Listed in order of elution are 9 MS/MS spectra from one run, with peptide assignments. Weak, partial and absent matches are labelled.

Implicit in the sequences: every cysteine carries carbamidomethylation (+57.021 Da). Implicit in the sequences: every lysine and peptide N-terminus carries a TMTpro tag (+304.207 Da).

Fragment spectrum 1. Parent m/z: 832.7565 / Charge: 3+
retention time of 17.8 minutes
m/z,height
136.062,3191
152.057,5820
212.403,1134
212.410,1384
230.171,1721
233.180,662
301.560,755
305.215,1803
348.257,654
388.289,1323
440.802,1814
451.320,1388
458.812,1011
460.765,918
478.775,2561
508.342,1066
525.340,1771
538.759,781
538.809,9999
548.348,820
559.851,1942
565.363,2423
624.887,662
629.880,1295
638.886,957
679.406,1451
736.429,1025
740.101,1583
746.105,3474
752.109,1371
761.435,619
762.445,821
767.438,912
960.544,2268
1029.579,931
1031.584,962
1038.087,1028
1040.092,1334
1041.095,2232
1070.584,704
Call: SRKS[+79.9663]SGT[+79.9663]PTM[+15.9949]NGGK, low, 55%; else SRKS[+79.9663]S[+79.9663]GTPTM[+15.9949]NGGK, very low, 15%; else SRKS[+79.9663]SGTPT[+79.9663]M[+15.9949]NGGK, very low, 10%
Too few site-determining ions to place the modification firmly.
Explained peaks (best match): 451.32 y1 | 508.34 y2 | 565.36 y3 | 679.41 y4 | 548.35 b2 | 762.45 y5-CH4SO | 960.54 y7-CH4SO | 525.34 b4-H3PO4^2 | 305.22 whole tag

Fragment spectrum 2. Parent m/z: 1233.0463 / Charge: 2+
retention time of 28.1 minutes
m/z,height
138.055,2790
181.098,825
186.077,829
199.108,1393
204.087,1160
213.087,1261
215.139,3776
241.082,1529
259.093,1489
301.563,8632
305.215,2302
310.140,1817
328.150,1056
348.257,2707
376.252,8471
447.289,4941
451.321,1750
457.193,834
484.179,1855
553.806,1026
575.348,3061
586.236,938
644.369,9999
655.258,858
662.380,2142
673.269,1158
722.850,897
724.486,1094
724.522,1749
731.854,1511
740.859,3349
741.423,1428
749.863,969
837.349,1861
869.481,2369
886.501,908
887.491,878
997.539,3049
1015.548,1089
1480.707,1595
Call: AAQSPQQHSSGDPTEEES[+79.9663]PV, low, 40%; else AAQSPQQHS[+79.9663]SGDPTEEESPV, very low, 25%; else AAQSPQQHSS[+79.9663]GDPTEEESPV, very low, 15%
Too few site-determining ions to place the modification firmly.
Explained peaks (best match): 215.14 y2 | 376.25 b1 | 447.29 b2 | 575.35 b3 | 662.38 b4 | 887.49 b6 | 1015.55 b7 | 749.86 b12^2 | 644.37 b4-H2O | 741.42 b5-H2O | 869.48 b6-H2O | 997.54 b7-H2O | 1480.71 b12-H2O | 740.86 b12-H2O^2 | 348.26 a1 | 181.10 PT-H2O internal | 199.11 PT internal | 213.09 DP internal | 241.08 EE-H2O internal | 259.09 EE internal | 310.14 PTE-H2O internal | 328.15 PTE internal | 457.19 PTEE internal | 586.24 PTEEE internal | 305.22 whole tag

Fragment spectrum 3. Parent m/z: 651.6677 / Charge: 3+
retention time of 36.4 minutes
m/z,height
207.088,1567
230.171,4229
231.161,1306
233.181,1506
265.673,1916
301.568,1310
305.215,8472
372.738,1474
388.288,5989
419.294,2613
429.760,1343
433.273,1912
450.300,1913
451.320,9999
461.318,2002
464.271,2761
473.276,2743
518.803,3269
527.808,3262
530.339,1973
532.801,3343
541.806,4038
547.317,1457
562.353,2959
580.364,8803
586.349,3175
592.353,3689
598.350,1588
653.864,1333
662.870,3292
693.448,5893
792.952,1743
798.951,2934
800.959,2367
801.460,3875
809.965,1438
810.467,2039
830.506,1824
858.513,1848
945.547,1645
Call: RS[+79.9663]LTNS[+79.9663]HLEK, fairly high, 90%; else RSLT[+79.9663]NS[+79.9663]HLEK, very low, 5%
Too few site-determining ions to place the modification firmly.
Chemical formula: C65[13C]14H137N19[15N]4O29P2
Explained peaks (best match): 451.32 y1 | 580.36 y2 | 693.45 y3 | 830.51 y4 | 461.32 b1 | 231.16 b1^2 | 562.35 y2-H2O | 530.34 b2-H3PO4 | 265.67 b2-H3PO4^2 | 372.74 b4-H3PO4^2 | 858.51 b5-H3PO4 | 429.76 b5-H3PO4^2 | 305.22 whole tag

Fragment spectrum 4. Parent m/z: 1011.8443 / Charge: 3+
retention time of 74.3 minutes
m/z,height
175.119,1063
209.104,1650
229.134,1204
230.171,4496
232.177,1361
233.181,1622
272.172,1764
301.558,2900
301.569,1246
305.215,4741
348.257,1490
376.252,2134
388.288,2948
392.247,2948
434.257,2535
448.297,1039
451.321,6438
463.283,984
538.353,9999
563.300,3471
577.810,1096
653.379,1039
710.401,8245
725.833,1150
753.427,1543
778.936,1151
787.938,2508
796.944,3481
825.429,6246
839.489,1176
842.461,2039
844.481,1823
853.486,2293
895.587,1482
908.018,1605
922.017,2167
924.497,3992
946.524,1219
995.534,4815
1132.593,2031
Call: SAKS[+79.9663]EES[+79.9663]LTSLHAVDGDSK, very low, 25%; else SAKS[+79.9663]EESLTS[+79.9663]LHAVDGDSK, very low, 25%; else SAKSEES[+79.9663]LTS[+79.9663]LHAVDGDSK, very low, 15%; else SAKS[+79.9663]EESLT[+79.9663]SLHAVDGDSK, very low, 15%
Too few site-determining ions to place the modification firmly.
Explained peaks (best match): 451.32 y1 | 538.35 y2 | 653.38 y3 | 710.40 y4 | 825.43 y5 | 924.50 y6 | 995.53 y7 | 1132.59 y8 | 392.25 b1 | 463.28 b2 | 895.59 b3 | 448.30 b3^2 | 209.10 HA internal | 305.22 whole tag

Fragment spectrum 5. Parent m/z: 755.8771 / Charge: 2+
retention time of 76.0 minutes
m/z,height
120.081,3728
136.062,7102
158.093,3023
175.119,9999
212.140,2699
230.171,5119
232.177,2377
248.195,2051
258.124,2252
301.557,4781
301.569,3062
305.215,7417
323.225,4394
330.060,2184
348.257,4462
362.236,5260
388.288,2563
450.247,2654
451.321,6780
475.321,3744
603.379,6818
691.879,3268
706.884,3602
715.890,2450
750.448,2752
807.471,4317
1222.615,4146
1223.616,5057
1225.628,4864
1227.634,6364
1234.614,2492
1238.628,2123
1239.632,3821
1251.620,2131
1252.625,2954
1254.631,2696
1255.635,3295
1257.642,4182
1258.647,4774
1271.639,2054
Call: GLQFGSS[+79.9663]FQR, fairly high, 85%; else GLQFGS[+79.9663]SFQR, very low, 15%
Too few site-determining ions to place the modification firmly.
Chemical formula: C58[13C]7H101N16[15N]2O21P
Explained peaks (best match): 175.12 y1 | 450.25 y3 | 362.24 b1 | 475.32 b2 | 603.38 b3 | 750.45 b4 | 807.47 b5 | 158.09 y1-NH3 | 706.88 precursor-H3PO4^2 | 120.08 imm(F) | 305.22 whole tag

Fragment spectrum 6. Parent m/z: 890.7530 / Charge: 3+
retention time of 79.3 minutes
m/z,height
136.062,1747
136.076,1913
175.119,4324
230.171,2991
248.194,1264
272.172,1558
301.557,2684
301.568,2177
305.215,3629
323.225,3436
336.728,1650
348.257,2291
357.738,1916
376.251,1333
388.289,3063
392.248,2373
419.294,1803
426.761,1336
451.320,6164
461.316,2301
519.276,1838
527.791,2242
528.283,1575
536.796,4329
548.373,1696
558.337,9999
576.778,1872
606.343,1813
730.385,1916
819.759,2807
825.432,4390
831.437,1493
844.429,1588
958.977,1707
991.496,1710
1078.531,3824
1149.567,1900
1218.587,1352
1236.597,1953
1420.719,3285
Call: RPRS[+79.9663]SS[+79.9663]DALSASFNGDVLGNR, low, 50%; else RPRS[+79.9663]S[+79.9663]SDALSASFNGDVLGNR, very low, 25%; else RPRSS[+79.9663]S[+79.9663]DALSASFNGDVLGNR, very low, 10%; else RPRS[+79.9663]SSDALS[+79.9663]ASFNGDVLGNR, very low, 10%
Too few site-determining ions to place the modification firmly.
Explained peaks (best match): 175.12 y1 | 558.34 y5 | 730.39 y7 | 844.43 y8 | 991.50 y9 | 1078.53 y10 | 1149.57 y11 | 1236.60 y12 | 1420.72 y14 | 461.32 b1 | 357.74 b3^2 | 1218.59 y12-H2O | 392.25 b4-H3PO4^2 | 576.78 b7-H3PO4^2 | 305.22 whole tag

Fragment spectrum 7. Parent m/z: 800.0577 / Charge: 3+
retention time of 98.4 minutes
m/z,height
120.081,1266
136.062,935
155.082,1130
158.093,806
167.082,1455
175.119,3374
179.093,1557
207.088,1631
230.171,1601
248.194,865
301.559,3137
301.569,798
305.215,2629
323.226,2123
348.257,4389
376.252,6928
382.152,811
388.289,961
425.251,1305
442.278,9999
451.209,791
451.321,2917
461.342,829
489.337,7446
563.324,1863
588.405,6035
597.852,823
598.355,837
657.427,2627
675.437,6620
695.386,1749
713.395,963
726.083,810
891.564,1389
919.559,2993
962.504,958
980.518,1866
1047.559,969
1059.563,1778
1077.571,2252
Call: AIVSPFHS[+79.9663]PPST[+79.9663]PSSPGIR, low, 45%; else AIVSPFHS[+79.9663]PPSTPSS[+79.9663]PGIR, very low, 35%; else AIVSPFHS[+79.9663]PPS[+79.9663]TPSSPGIR, very low, 10%; else AIVSPFHS[+79.9663]PPSTPS[+79.9663]SPGIR, very low, 5%
Too few site-determining ions to place the modification firmly.
Explained peaks (best match): 175.12 y1 | 442.28 y4 | 713.40 y7 | 376.25 b1 | 489.34 b2 | 588.41 b3 | 675.44 b4 | 919.56 b6 | 158.09 y1-NH3 | 425.25 y4-NH3 | 695.39 y7-H2O | 980.52 y10-H3PO4 | 1077.57 y11-H3PO4 | 657.43 b4-H2O | 563.32 b8-H3PO4^2 | 348.26 a1 | 461.34 a2 | 891.56 a6 | 155.08 PG internal | 120.08 imm(F) | 305.22 whole tag

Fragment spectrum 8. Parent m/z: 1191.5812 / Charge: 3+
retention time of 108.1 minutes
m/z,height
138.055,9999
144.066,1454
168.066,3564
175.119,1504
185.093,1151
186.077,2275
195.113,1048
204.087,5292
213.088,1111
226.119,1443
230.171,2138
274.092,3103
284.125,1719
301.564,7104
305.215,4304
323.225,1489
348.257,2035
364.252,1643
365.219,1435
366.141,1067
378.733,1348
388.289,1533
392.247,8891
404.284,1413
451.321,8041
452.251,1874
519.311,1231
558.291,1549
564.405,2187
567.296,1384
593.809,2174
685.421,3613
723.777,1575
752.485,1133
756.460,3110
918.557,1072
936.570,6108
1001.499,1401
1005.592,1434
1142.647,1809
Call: SPPVAM[+15.9949]ETASTGMAAVPDALDHS[+79.9663]PSSTLK, fairly high, 90%
Chemical formula: C137[13C]14H249N34[15N]4O54PS2
Explained peaks: 451.32 y1 | 564.41 y2 | 752.49 y4 | 936.57 y6 | 392.25 b1 | 685.42 b4 | 756.46 b5 | 918.56 y6-H2O | 1005.59 y7-H3PO4 | 1142.65 y8-H3PO4 | 364.25 a1 | 284.13 PDA internal | 365.22 PPVA internal | 305.22 whole tag

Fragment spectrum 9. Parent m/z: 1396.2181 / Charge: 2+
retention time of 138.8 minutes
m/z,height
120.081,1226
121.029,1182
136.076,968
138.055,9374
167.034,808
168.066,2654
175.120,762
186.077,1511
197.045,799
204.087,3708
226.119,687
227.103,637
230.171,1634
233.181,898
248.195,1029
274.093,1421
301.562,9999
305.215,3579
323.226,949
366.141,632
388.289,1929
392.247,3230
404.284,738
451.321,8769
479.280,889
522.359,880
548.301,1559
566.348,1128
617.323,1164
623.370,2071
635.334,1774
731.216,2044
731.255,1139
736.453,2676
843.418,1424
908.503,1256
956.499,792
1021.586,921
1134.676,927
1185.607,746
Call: SSSS[+79.9663]PELQTLQDILGDLGDK, medium, 65%; else SSS[+79.9663]SPELQTLQDILGDLGDK, very low, 30%
Too few site-determining ions to place the modification firmly.
Explained peaks (best match): 451.32 y1 | 566.35 y2 | 623.37 y3 | 736.45 y4 | 908.50 y6 | 1021.59 y7 | 1134.68 y8 | 392.25 b1 | 479.28 b2 | 548.30 b3-H2O | 635.33 b4-H3PO4 | 305.22 whole tag

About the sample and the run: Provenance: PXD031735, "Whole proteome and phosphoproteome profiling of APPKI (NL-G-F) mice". The analysed material came from Mus musculus. Recorded for this sample: material: brain. Digestion of the proteins employed trypsin. Acquisition: HCD on Q Exactive HF.